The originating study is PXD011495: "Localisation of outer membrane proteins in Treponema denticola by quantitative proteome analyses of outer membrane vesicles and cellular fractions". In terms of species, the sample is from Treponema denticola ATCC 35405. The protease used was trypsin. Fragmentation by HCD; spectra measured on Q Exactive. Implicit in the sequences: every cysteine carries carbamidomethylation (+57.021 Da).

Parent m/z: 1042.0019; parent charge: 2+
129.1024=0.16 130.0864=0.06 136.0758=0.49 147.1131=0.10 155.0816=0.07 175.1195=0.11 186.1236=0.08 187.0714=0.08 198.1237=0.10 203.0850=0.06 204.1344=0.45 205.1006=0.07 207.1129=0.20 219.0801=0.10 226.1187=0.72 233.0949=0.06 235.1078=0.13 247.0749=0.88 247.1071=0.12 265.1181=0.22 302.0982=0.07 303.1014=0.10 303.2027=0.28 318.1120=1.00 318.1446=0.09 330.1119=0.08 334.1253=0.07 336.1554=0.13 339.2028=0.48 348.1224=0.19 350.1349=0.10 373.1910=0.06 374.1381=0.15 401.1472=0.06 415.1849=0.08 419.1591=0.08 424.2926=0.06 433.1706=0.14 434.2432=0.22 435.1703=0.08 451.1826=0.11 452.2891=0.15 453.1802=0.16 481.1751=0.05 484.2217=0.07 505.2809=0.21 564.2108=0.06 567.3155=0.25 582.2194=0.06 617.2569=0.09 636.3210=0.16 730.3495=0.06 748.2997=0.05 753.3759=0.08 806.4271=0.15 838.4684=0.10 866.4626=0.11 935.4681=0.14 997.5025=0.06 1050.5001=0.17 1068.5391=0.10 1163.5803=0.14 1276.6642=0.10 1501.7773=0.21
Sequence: MDAYTPQLLDEGLMAMVGK
How sure: confident, 99%
Lower-ranked matches: none found
Calculated mass: 2081.9836 Da
Precursor error: +2.7 ppm
Share of listed intensity explained: 81%
Bond coverage: 15 of 18
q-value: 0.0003
Stretches of unproven order: M1-D2, P6-Q7, G12-L13
Peak labels: 129.1024 = y1-H2O+, 130.0864 = y1-NH3+, 136.0758 = imm Y, 147.1131 = y1+, 186.1236 = y2-H2O+, 187.0714 = internal DA, 198.1237 = internal PQ-CO, 203.0850 = internal MA, 204.1344 = y2+, 207.1129 = internal AY-CO, 219.0801 = a2+, 226.1187 = internal PQ, 235.1078 = internal AY, 247.0749 = b2+, 247.1071 = internal YT-H2O, 265.1181 = internal YT, 302.0982 = internal DEG, 303.2027 = y3+, 318.1120 = b3+, 318.1446 = internal AYT-H2O, 334.1253 = internal MAM, 336.1554 = internal AYT, 339.2028 = internal PQL, 350.1349 = internal DAY, 373.1910 = internal GLMA, 415.1849 = internal LDEG, 434.2432 = y4+, 451.1826 = internal DAYT, 452.2891 = internal PQLL, 453.1802 = a4+, 481.1751 = b4+, 505.2809 = y5+, 564.2108 = b5-H2O+, 567.3155 = internal PQLLD, 582.2194 = b5+, 636.3210 = y6+, 806.4271 = y8+, 935.4681 = y9+, 1050.5001 = y10+, 1163.5803 = y11+, 1276.6642 = y12+, 1501.7773 = y14+